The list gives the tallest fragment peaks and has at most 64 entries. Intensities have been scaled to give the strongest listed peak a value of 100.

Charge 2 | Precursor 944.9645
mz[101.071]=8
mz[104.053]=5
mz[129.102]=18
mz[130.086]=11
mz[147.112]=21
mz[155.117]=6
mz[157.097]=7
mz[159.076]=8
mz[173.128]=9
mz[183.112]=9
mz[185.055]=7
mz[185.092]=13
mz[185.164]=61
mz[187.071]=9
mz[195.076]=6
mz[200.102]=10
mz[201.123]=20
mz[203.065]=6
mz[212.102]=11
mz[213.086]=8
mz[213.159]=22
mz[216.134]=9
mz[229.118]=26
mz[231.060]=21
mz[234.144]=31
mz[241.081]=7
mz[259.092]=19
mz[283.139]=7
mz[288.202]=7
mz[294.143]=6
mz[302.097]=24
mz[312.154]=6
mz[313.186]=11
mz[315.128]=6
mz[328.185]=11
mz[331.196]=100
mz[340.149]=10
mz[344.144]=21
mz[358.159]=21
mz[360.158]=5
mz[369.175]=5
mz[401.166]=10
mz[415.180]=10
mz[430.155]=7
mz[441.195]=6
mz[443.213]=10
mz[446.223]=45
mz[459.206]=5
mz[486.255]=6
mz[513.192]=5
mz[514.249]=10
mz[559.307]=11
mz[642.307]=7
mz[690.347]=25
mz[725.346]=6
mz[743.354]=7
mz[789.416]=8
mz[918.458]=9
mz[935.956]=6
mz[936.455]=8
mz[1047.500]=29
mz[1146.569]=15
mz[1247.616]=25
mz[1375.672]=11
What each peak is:
147.112 → y1 +K
234.144 → y2 +S
331.196 → y3 +P
446.223 → y4 +D
559.307 → y5 +I
690.347 → y6 +M
789.416 → y7 +V
918.458 → y8 +E
1047.500 → y9 +E
1146.569 → y10 +V
1247.616 → y11 +T
1375.672 → y12 +Q
213.159 → b2 +VL
328.185 → b3 +D
443.213 → b4 +D
514.249 → b5 +A
642.307 → b6 +Q
743.354 → b7 +T
129.102 → y1-H2O
130.086 → y1-NH3
216.134 → y2-H2O
313.186 → y3-H2O
725.346 → b7-H2O
185.164 → a2
486.255 → a5
935.956 → precursor-H2O²⁺
936.455 → precursor-NH3²⁺
157.097 → PS-CO internal
159.076 → DA-CO internal
173.128 → TV-CO internal
183.112 → TV-H2O internal
185.092 → PS internal
187.071 → DA internal
200.102 → AQ internal
201.123 → TV internal
203.065 → DD-CO internal
213.086 → DP internal
229.118 → LD internal
231.060 → DD internal
241.081 → EE-H2O internal
259.092 → EE internal
302.097 → DDA internal
315.128 → DAQ internal
340.149 → VEE-H2O internal
344.144 → LDD internal
358.159 → VEE internal
360.158 → EVM internal
415.180 → LDDA internal
430.155 → DDAQ internal
459.206 → TVEE internal
101.071 → imm Q
104.053 → imm M
Proposed sequence: VLDDAQTVEEVMIDPSK
Probability correct: 0.99
PTMs: none
Elemental formula: C80H133N19O31S
Calculated mass: 1887.9136 Da
Error: +0.5 ppm
Backbone bonds with an ion: 15 of 16
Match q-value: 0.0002
Order not shown by the fragments: V1-L2

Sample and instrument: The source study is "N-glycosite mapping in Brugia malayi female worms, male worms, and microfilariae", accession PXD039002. Organism of origin: Brugia malayi. Conditions of this sample: material: microfilariae; time: microfilariae; treatment: PNGase F deglycosylation in 18O water; extract: total tryptic peptides (no enrichment). Digestion: trypsin. For these measurements the instrument was Q Exactive and fragmentation was done by HCD.